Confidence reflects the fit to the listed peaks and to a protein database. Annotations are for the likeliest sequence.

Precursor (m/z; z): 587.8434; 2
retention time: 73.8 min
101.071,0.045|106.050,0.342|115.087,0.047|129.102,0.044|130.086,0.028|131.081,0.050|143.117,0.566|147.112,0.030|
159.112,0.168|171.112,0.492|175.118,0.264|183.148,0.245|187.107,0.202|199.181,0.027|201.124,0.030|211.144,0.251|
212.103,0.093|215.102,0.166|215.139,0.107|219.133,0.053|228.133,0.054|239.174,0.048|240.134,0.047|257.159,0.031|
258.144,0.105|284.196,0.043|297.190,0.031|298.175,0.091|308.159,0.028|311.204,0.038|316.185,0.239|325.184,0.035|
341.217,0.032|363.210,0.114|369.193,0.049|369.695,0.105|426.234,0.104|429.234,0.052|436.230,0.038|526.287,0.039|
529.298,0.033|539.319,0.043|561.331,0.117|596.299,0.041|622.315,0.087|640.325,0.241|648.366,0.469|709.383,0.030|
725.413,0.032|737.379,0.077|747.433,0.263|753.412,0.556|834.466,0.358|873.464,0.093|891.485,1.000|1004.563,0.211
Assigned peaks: 175.118 (y1); 561.331 (y5); 648.366 (y6); 747.433 (y7); 834.466 (y8); 891.485 (y9); 1004.563 (y10); 171.112 (b2); 284.196 (b3); 341.217 (b4); 257.159 (y2-NH3); 143.117 (a2); 159.112 (internal-SV-CO); 187.107 (internal-SV); 201.124 (internal-SL); 240.134 (internal-LGS-H2O); 258.144 (internal-LGS)
Ranked matches: {"GLLGSVSSSLVR": 0.99}
Precursor error: +0.4 ppm
Matched intensity: 54%
Bonds covered: 7 of 11
Precursor neutral mass: 1173.672 Da
Order taken from the database: G1-L2, S8-V11

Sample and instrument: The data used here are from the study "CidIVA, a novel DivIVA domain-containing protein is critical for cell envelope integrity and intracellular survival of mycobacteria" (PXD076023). The study examines the function of DivIVA-domain proteins of Mycobacterium smegmatis, here the interaction partners of Msm5083 in lipid biogenesis. Anti-FLAG immunoprecipitates from a strain expressing 3XFLAG-tagged Msm5083 and from a control strain carrying the empty 3XFLAG vector, both grown 12 h, were compared in four biological replicates each. Recorded for this sample: organism: Mycobacterium smegmatis; material: cell lysate immunoprecipitate; treatment: anti-FLAG pull-down; time: 12 h growth. The peptides come from proteins digested with trypsin. Spectra from orbitrap, fragmentation method HCD.